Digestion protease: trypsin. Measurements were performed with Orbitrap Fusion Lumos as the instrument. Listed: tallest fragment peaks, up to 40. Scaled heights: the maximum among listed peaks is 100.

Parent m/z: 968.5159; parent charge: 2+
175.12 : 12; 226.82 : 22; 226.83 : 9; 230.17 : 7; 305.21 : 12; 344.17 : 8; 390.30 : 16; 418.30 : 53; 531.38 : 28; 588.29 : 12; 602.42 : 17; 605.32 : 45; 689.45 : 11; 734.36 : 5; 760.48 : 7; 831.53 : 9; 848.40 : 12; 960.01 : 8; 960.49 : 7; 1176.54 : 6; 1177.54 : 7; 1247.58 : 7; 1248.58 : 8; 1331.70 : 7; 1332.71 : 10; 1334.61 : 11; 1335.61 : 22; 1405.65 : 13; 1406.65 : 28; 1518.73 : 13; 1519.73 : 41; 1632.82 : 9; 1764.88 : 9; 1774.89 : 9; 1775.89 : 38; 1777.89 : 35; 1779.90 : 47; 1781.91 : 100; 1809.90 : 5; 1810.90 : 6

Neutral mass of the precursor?
Evaluating 2 × (m/z − 1.00728) gives 1935.017 Da.

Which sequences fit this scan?
[+304.2071]-LLASAAQENEPFWR
Confidence: very strong, 99%
Other candidates: none

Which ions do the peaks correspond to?
175.12 y1; 605.32 y4; 734.36 y5; 848.40 y6; 1176.54 y9; 1247.58 y10; 1334.61 y11; 1405.65 y12; 1518.73 y13; 418.30 b1; 531.38 b2; 602.42 b3; 689.45 b4; 760.48 b5; 831.53 b6; 1331.70 b10; 344.17 y2-NH3; 588.29 y4-NH3; 390.30 a1; 305.21 whole tag; 1177.54 y9 iso1; 1248.58 y10 iso1; 1332.71 b10 iso1

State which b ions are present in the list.
b1, b2, b3, b4, b5, b6 and b10.

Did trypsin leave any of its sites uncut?
No site was missed.